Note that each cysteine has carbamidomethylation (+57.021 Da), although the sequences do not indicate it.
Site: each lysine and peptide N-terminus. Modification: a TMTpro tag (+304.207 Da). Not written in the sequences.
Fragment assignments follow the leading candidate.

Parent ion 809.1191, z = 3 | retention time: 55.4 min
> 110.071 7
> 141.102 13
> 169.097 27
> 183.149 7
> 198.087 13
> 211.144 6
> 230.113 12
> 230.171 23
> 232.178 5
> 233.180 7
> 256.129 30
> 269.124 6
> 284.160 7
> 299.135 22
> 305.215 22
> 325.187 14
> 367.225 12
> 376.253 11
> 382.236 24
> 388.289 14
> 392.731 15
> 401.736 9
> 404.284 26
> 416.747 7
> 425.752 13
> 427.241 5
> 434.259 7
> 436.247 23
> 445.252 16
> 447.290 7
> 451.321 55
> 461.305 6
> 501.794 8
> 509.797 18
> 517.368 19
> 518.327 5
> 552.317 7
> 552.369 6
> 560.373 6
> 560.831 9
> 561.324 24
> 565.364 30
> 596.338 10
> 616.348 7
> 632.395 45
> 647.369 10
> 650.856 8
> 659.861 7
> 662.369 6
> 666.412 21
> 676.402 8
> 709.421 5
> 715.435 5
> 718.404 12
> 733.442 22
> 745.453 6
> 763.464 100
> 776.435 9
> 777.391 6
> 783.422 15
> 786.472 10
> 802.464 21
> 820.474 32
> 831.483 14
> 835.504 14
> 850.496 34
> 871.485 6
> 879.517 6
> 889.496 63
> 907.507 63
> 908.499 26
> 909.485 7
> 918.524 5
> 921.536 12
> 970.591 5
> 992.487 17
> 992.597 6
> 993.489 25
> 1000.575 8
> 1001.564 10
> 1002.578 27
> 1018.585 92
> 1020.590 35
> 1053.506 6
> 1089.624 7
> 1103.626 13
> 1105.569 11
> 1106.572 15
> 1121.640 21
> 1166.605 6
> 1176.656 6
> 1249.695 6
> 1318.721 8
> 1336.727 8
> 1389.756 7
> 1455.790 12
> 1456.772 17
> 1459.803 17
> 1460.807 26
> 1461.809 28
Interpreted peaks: {"y1+ +K": 451.321, "y2+ +N": 565.364, "y3+ +T": 666.412, "y4+ +P": 763.464, "y4++": 382.236, "y5+ +S": 850.496, "y5++": 425.752, "y6+ +A": 921.536, "y7+ +P": 1018.585, "y7++": 509.797, "y8+ +A": 1089.624, "y9+ +S": 1176.656, "b1+ +V": 404.284, "b2+ +L": 517.368, "b3+ +D": 632.395, "b4+ +T": 733.442, "b5+ +S": 820.474, "b6+ +S": 907.507, "b7+ +L": 1020.590, "b8+ +T": 1121.640, "b9+ +Q": 1249.695, "b10+ +S": 1336.727, "y4-H2O+": 745.453, "y5-H2O++": 416.747, "y7-H2O+": 1000.575, "y7-NH3+": 1001.564, "b4-H2O+": 715.435, "b5-H2O+": 802.464, "b6-H2O+": 889.496, "b7-H2O+": 1002.578, "b8-H2O+": 1103.626, "b10-H2O+": 1318.721, "b11-H2O+": 1389.756, "a6+": 879.517, "a7+": 992.597, "internal AP-CO": 141.102, "internal AP": 169.097, "internal TQ": 230.113, "internal SAP": 256.129, "whole tag": 305.215}
Candidate: VLDTSSLTQSAPASPTNK 99%
Mods: only the fixed ones; Molecular formula: C92[13C]14H179N23[15N]4O36; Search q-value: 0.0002; Source protein: Regulatory-associated protein of mTOR (RPTOR, Q8N122); Residues: 850-867; Species: Homo sapiens

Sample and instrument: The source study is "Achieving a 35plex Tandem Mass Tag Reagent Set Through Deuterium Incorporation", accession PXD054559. The sample originates from Homo sapiens. Protease for the digest: trypsin. Acquired with HCD fragmentation.